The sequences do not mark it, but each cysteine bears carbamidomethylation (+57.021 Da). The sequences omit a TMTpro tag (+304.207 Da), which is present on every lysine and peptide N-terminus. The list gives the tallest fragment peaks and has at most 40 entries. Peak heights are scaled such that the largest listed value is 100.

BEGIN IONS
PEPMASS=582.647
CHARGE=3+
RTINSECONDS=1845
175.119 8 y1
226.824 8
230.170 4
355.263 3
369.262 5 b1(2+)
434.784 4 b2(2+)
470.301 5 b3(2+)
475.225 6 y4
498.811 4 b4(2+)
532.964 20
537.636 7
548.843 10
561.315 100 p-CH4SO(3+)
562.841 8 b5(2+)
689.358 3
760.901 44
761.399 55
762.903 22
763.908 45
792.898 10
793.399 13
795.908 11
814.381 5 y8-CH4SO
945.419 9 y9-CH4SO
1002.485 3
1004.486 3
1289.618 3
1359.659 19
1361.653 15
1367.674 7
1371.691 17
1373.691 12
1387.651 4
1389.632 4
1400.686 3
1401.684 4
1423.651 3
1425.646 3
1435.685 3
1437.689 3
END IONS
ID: KMAGQM[Oxidation]GNER (good, 90%)
Mods: oxidation on M6 | Elemental formula: C59[13C]14H126N18[15N]4O22S2 | Bonds covered: 7 of 9 | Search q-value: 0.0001 | Precursor neutral mass: 1744.919 Da

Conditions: Cleavage enzyme: trypsin. Acquisition was done on Orbitrap Fusion Lumos.